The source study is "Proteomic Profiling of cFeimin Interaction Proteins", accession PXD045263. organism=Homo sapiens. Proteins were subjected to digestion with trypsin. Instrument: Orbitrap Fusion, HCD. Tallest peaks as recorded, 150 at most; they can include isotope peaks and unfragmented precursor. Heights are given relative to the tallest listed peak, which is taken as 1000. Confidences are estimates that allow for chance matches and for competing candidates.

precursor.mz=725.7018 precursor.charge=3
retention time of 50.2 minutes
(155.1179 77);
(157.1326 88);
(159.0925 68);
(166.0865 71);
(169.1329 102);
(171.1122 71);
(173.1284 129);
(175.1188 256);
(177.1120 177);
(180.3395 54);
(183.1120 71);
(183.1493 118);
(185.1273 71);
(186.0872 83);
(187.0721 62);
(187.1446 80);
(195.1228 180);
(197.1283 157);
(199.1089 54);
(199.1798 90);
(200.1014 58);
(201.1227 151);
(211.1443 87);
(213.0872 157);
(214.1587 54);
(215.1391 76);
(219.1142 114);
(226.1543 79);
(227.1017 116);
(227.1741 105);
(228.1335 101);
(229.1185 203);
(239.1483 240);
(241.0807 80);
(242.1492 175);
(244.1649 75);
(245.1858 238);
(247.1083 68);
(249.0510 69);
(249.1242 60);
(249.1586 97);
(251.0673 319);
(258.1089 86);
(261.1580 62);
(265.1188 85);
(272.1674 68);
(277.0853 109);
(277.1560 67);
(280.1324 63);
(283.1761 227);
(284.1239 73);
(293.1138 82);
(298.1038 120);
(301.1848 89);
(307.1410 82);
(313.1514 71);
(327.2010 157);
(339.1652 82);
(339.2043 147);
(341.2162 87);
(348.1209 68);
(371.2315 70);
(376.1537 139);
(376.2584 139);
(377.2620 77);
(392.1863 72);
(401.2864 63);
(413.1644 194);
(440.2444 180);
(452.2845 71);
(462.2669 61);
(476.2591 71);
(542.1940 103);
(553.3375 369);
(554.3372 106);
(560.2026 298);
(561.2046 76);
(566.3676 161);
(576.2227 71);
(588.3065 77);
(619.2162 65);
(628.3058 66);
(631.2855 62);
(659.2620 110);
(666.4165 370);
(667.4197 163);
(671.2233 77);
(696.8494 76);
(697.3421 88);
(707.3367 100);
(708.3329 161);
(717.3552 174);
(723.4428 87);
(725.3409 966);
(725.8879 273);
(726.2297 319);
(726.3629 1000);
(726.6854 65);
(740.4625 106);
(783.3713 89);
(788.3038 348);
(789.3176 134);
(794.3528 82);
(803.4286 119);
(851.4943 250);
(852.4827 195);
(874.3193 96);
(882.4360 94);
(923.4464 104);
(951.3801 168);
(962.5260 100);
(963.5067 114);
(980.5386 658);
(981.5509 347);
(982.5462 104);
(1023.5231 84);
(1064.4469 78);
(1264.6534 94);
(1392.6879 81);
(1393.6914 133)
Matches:
- TPIQILGQEPDAEM[Oxidation]VEYLI (prob. 90%)
Mods: oxidation on M14; Calculated mass: 2174.0817 Da; Precursor error: +0.9 ppm; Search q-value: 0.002; Protein: Angiomotin (AMOT, Q4VCS5); Location: 1066-1084; Organism: Homo sapiens
Ions assigned: 245.1858 is y2; 199.1089 is b2; 440.2444 is b4; 553.3375 is b5; 666.4165 is b6; 723.4428 is b7; 851.4943 is b8; 980.5386 is b9; 1392.6879 is b13; 227.1741 is y2-H2O; 962.5260 is b9-H2O; 963.5067 is b9-NH3; 171.1122 is a2; 554.3372 is b5 iso1; 667.4197 is b6 iso1; 1393.6914 is b13 iso1